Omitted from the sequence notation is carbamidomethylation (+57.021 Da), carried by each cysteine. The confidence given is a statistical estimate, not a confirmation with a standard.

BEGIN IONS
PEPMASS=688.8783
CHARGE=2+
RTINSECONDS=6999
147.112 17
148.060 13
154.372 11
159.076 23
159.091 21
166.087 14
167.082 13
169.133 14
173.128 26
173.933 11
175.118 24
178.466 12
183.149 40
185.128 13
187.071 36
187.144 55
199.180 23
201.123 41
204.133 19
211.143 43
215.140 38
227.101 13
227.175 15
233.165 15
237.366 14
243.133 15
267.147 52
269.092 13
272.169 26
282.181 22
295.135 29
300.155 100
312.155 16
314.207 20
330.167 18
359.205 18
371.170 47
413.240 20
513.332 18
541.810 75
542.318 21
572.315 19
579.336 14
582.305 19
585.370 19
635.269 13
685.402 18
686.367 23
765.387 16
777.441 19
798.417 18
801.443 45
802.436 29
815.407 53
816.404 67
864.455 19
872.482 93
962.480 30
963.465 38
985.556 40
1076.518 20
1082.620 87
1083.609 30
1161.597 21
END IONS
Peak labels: 175.118 [y1 +R] | 272.169 [y2 +P] | 359.205 [y3 +S] | 585.370 [y5 +LL] | 801.443 [y7 +SE] | 872.482 [y8 +A] | 985.556 [y9 +L] | 1082.620 [y10 +P] | 541.810 [y10^2] | 267.147 [a2] | 282.181 [internal PLA] | 312.155 [internal SEL-H2O] | 314.207 [internal LLS] | 330.167 [internal SEL]
Candidate peptides:
1) FFPLASELLSPR | almost certain
Formula: C66H101N15O17
Share of listed intensity explained: 30%
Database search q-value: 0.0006
Order not shown by the fragments: S6-E7

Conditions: Sample origin: Cricetulus griseus. The sample: strain: CHO-K1 (monoclonal antibody producing); material: cells; medium: SFM-II; treatment: temperature shift to 31 °C. The proteins were cleaved with trypsin. Tandem mass spectra were obtained on Orbitrap Eclipse by means of HCD fragmentation.